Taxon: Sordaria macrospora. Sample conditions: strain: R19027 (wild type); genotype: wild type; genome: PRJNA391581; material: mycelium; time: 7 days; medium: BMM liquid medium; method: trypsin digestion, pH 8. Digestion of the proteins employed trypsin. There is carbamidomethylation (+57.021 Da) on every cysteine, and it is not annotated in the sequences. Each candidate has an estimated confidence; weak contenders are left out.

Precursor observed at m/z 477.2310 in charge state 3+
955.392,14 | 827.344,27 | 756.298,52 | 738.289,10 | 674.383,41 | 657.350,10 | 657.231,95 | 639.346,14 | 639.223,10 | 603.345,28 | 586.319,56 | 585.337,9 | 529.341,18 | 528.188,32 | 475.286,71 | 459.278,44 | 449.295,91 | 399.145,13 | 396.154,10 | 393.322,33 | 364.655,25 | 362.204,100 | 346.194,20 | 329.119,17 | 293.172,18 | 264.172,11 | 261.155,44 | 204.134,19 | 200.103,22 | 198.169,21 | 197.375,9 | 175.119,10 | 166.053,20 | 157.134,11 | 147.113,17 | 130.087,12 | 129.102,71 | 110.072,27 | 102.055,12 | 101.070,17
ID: TCHEEVAQITGGK
Certainty: 0.99
Modifications: only the fixed ones; Backbone bonds with an ion: 10 of 12; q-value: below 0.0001; Species: Sordaria macrospora; Precursor neutral mass: 1428.671 Da; Order not shown by the fragments: T1-H3
Fragment ions:
m/z 101.070: immonium Q
m/z 102.055: immonium E
m/z 110.072: immonium H
m/z 129.102: y1-H2O
m/z 130.087: y1-NH3
m/z 147.113: y1
m/z 200.103: internal AQ
m/z 204.134: y2
m/z 261.155: y3
m/z 293.172: y6-H2O^2
m/z 329.119: b5^2
m/z 362.204: y4
m/z 396.154: internal HEE
m/z 399.145: b3
m/z 475.286: y5
m/z 528.188: b4
m/z 585.337: y6-H2O
m/z 586.319: y6-NH3
m/z 603.345: y6
m/z 639.223: b5-H2O
m/z 657.231: b5
m/z 674.383: y7
m/z 738.289: b6-H2O
m/z 756.298: b6
m/z 827.344: b7
m/z 955.392: b8